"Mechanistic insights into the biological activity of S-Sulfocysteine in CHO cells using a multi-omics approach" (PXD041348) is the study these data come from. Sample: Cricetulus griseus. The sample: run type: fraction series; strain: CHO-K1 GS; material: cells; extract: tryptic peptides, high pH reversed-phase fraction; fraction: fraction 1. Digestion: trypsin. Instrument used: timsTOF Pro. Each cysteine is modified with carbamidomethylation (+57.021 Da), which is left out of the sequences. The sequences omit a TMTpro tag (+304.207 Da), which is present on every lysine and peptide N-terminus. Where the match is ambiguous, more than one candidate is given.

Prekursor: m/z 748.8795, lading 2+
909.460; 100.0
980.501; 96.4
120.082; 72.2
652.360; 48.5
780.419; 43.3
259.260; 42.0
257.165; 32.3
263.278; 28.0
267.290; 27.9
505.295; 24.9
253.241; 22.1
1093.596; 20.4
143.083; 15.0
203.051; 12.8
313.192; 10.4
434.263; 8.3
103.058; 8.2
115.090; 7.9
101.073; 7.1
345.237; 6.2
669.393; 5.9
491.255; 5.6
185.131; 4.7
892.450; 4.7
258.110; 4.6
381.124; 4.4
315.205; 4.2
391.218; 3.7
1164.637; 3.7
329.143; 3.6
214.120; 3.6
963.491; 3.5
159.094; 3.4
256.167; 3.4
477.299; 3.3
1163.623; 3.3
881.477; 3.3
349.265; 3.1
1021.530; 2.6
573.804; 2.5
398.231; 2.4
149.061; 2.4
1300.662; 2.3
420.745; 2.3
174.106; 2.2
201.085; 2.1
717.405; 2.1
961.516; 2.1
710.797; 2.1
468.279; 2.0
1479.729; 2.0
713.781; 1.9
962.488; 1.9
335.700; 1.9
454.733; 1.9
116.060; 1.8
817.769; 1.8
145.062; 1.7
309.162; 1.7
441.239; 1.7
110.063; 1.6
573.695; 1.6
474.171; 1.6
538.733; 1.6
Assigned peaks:
ion	m/z
immonium F	120.082
int AA	143.083
int EA	201.085
int AAA	214.120
int ALA	256.167
int QE	258.110
int QEA	329.143
b1	434.263
a2	477.299
b2	505.295
b3	652.360
b4	780.419
b5-NH3	892.450
b5	909.460
b6-H2O	962.488
b6-NH3	963.491
b6	980.501
b7	1093.596
b8	1164.637
Ranked matches:
1. EAFQEALAAAGD, 99%
Modified residues: only the fixed ones
Elemental formula: C59[13C]7H102N14[15N]2O23
Calculated monoisotopic mass: 1495.7479 Da
Mass error: -2.3 ppm
Backbone bonds with an ion: 8 of 11
Termini: one end was not made by the enzyme
Residues the ladder does not order: A9-D12